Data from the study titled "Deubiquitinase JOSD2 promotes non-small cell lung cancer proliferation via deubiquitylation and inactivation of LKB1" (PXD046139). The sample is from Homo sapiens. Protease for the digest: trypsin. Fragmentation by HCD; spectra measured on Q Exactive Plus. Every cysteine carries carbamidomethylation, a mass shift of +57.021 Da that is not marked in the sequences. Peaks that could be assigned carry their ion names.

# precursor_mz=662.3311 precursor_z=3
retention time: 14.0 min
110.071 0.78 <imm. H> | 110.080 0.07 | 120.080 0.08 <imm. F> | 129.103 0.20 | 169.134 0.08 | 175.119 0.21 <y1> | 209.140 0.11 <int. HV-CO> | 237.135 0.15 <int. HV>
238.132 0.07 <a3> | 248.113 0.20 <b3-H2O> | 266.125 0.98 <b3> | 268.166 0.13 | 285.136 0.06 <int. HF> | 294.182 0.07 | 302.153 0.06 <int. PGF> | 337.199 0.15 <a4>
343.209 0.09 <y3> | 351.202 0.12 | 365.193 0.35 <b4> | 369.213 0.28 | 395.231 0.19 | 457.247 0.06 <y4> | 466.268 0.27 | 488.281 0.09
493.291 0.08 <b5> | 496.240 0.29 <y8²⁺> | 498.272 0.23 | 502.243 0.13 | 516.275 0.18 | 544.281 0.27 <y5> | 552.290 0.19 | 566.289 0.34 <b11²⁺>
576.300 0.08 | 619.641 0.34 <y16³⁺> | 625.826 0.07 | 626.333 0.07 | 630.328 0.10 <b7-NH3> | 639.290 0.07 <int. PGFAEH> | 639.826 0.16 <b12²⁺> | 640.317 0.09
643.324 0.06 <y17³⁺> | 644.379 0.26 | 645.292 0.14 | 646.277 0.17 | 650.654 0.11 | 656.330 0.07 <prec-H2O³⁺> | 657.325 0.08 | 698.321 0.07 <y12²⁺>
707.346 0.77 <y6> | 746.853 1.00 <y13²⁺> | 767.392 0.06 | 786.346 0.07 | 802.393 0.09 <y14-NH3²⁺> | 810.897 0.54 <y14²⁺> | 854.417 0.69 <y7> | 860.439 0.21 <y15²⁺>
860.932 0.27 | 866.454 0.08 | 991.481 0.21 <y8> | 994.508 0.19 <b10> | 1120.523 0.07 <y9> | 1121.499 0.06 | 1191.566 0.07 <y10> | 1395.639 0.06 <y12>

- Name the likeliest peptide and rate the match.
  GAHVKPGFAEHFYSNPAR (confident)